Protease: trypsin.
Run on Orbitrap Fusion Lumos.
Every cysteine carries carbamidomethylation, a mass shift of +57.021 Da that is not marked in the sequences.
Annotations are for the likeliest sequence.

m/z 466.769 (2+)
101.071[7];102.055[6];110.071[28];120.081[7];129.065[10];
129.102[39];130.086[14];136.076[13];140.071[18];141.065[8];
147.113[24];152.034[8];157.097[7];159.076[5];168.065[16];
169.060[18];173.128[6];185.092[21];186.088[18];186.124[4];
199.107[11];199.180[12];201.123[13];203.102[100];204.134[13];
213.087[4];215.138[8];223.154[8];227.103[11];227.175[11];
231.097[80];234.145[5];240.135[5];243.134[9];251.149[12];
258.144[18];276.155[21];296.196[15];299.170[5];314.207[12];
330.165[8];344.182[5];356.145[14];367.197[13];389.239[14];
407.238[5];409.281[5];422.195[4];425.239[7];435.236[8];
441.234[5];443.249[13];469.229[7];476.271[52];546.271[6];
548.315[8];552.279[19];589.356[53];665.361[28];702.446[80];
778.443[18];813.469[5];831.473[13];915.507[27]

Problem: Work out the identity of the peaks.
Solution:
y(1) +K: 147.113
y(2) +E: 276.155
y(3) +L: 389.239
y(4) +S: 476.271
y(5) +L: 589.356
b(2) +TE: 231.097
b(3) +I: 344.182
y(1)-H2O: 129.102
y(1)-NH3: 130.086
y(2)-H2O: 258.144
y(7)-H2O: 813.469
y(7)-H2O^2: 407.238
b(2)-H2O: 213.087
a(2): 203.102
int. LS-CO: 173.128
int. IL-CO: 199.180
int. LS: 201.123
int. EI-CO: 215.138
int. IL: 227.175
int. EI: 243.134
int. ILS-H2O: 296.196
int. ILS: 314.207
int. SLE: 330.165
int. EILS: 443.249
immonium E: 102.055

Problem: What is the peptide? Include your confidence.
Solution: TEILSLEK
P(correct): 0.99